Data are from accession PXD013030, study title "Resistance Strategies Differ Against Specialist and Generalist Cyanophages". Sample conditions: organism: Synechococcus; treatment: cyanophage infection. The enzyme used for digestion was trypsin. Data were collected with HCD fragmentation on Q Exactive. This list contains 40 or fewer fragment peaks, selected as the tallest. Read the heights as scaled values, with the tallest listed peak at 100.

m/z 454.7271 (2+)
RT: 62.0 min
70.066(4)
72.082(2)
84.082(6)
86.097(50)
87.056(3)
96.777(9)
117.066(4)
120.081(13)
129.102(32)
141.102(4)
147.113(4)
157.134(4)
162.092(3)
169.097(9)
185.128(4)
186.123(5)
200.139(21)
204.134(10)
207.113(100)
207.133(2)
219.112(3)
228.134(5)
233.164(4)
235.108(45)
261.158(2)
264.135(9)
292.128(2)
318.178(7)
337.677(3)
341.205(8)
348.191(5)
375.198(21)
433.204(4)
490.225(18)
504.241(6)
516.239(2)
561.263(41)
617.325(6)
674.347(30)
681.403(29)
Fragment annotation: 84.082 immonium K-NH3; 86.097 immonium L/I; 87.056 immonium N; 120.081 immonium F; 129.102 y1-H2O; 147.113 y1; 157.134 int IA-CO; 185.128 int IA; 207.113 a2; 235.108 b2; 261.158 y2; 318.178 y3; 337.677 y6²⁺; 348.191 b3; 490.225 y4; 561.263 y5; 674.347 y6
Putative peptide: SFIAD[Carbamidomethyl]GNK
Match confidence: 35%
Competing matches: SFIADGNK[Carbamidomethyl] (35%)
Neutral mass: 907.440 Da